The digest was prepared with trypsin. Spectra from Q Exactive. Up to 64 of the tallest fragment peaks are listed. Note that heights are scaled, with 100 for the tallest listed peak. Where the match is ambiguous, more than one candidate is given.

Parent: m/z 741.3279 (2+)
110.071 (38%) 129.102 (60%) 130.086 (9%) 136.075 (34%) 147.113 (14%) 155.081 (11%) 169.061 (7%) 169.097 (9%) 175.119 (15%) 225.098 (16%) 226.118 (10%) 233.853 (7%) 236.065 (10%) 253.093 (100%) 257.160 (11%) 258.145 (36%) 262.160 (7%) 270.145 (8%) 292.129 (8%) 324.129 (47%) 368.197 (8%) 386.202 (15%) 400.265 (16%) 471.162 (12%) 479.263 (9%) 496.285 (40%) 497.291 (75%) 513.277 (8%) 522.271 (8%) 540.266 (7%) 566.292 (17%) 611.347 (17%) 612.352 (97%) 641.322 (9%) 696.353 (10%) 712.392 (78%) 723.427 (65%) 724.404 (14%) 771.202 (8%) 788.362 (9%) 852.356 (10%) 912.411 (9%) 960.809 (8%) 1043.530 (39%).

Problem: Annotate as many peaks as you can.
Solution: immonium H at 110.071, y1-H2O at 129.102, y1-NH3 at 130.086, immonium Y at 136.075, y1 at 147.113, a2 at 225.098, b2 at 253.093, y2-H2O at 257.160, y2-NH3 at 258.145, b3 at 324.129, y3-NH3 at 386.202, b4 at 471.162, y4 at 566.292, y7 at 912.411

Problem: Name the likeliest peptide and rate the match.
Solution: DHAM[+15.9949]VSC[+57.0215]VYQQK (prob. 99%)

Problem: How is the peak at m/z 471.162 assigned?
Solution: The peak at m/z 471.162 is the ion b4, which here means the first 4 residues (DHAM), charge 1+.

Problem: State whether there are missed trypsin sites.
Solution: None present.

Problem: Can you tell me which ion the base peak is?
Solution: Identity of m/z 253.093: b2 - the first 2 residues (DH), charge 1+.